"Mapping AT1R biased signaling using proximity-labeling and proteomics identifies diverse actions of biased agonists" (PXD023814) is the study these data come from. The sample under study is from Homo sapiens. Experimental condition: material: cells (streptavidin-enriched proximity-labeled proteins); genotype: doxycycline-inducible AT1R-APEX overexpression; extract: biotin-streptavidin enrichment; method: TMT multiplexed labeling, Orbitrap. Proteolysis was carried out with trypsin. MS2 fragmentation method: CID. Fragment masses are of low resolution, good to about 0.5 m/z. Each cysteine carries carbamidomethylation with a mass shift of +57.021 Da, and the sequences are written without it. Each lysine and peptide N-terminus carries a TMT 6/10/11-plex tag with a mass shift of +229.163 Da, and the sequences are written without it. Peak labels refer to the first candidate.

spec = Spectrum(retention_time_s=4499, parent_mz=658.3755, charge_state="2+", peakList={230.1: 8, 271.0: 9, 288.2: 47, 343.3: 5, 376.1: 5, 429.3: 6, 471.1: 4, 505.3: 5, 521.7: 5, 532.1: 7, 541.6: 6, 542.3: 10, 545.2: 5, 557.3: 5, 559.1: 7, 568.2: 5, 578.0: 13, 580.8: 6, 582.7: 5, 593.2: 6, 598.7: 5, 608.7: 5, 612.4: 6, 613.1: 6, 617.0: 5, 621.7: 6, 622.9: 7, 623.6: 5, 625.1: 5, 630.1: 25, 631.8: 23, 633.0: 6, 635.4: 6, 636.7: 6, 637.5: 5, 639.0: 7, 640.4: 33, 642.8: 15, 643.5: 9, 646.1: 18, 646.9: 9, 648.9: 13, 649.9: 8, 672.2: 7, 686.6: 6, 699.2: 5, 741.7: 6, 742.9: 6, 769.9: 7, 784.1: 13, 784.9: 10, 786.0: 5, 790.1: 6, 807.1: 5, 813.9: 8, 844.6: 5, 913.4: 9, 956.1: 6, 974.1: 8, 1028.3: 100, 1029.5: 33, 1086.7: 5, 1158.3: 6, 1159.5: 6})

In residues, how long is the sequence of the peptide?
It has 9 residues.

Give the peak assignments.
271.0 y2-17, 288.2 y2, 343.3 b1, 471.1 b2, 532.1 y4, 542.3 b3, 784.1 b5, 913.4 b6, 1028.3 b7, 1029.5 b7 13C

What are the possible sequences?
IQALEEDLR (near certain, 99%)

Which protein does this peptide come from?
CDK5 regulatory subunit-associated protein 2 (CDK5RAP2, Q96SN8), residues 292 to 300.

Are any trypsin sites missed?
Missed cleavages: none.

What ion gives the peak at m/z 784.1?
You are looking at b5 at m/z 784.1, which corresponds to the first 5 residues (IQALE), charge 1+.